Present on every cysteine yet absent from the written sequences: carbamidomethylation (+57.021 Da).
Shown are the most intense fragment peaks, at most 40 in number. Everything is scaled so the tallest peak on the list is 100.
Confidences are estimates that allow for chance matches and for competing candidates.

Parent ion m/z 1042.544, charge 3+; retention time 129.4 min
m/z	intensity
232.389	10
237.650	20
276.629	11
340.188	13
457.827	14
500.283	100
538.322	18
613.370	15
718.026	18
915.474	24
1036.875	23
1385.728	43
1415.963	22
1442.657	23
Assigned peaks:
500.283: y5
613.370: y6 +I
1036.875: precursor-NH3 3+
340.188: PLE internal
538.322: PLEVV internal
ID: QAGTPLEVVWPKEGGIFWMDSLAIPANAK
Estimated confidence: toss-up, 60%
Alternative assignments: none of these (toss-up, 40%)

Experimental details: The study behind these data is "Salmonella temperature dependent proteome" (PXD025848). The sample was sourced from Salmonella enterica subsp. enterica serovar Typhimurium str. 14028S. The study examines how Salmonella Typhimurium adapts its proteome to growth outside the host, combining nutrient-rich (LB) or minimal (PCN) medium with growth temperatures from 8 °C to 37 °C. Whole-cell lysates of wild-type cultures at late-log phase were analysed by label-free quantification, with three biological replicates per condition. Each lower temperature was compared with 37 °C in the same medium. Sample details: strain: 14028s (NCTC 12023); genotype: wild type; material: whole cell lysate; treatment: growth temperature 20 °C; medium: LB medium. Proteins were cut into peptides with trypsin. MS/MS acquired on Q Exactive.